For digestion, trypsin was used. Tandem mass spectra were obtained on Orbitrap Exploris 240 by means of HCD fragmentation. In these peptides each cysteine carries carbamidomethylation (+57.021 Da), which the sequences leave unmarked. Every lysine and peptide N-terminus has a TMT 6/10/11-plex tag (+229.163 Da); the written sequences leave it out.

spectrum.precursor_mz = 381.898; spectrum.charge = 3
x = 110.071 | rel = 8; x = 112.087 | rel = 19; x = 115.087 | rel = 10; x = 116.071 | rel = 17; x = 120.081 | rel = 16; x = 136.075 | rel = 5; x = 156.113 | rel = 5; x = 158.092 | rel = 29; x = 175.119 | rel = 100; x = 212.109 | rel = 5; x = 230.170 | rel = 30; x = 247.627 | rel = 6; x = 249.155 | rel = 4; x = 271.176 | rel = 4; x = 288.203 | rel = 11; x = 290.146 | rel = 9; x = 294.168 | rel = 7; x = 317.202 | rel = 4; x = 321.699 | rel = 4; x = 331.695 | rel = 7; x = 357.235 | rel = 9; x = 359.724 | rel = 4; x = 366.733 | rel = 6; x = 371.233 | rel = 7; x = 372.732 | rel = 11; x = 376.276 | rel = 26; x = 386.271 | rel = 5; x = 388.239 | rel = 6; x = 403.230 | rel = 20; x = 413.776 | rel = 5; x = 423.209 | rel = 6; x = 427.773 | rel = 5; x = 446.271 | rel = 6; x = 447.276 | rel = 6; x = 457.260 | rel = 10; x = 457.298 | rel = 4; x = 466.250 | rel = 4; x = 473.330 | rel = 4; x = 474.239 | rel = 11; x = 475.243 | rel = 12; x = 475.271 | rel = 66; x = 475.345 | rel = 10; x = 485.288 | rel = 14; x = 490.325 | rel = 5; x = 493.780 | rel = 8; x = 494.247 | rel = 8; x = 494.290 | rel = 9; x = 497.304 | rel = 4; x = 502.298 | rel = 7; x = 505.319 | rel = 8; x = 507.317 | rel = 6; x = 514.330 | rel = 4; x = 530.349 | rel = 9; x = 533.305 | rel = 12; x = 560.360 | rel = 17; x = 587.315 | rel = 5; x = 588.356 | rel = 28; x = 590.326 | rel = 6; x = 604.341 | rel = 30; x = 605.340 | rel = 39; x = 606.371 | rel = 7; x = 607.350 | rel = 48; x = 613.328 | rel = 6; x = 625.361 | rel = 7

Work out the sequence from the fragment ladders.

The precursor appears at m/z 381.898 with charge 3+; its neutral mass is 1142.672 Da.

y ladder from the C-terminus, baseline water + proton = 19.018:
y1 175.119: +156.101 = R
y2 290.146: +115.027 = D
y3 403.230: +113.084 = L/I
y4 502.298: +99.068 = V
How far from the last y ion to MH+? 641.38 = a gap, left open

b series (read from the N-terminus; start 1.007, a proton):
b1 386.271: +385.264 = R with the terminal +229.16
b2 514.330: +128.059 = Q

From b 514.330, y 502.298 and the neutral mass: 128.06 = Q

Result: RQQVLDR, 1142.672 Da (calculated). Telling L from I takes more than these masses.

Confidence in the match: almost certain
Identified fragments: 175.12 (y1+) | 290.15 (y2+) | 403.23 (y3+) | 502.30 (y4+) | 386.27 (b1+) | 514.33 (b2+) | 321.70 (b3++) | 371.23 (b4++) | 427.77 (b5++) | 485.29 (b6++) | 158.09 (y1-NH3+) | 613.33 (y5-NH3+) | 497.30 (b2-NH3+) | 249.16 (b2-NH3++) | 625.36 (b3-NH3+) | 112.09 (imm(R-NH3)) | 230.17 (whole tag)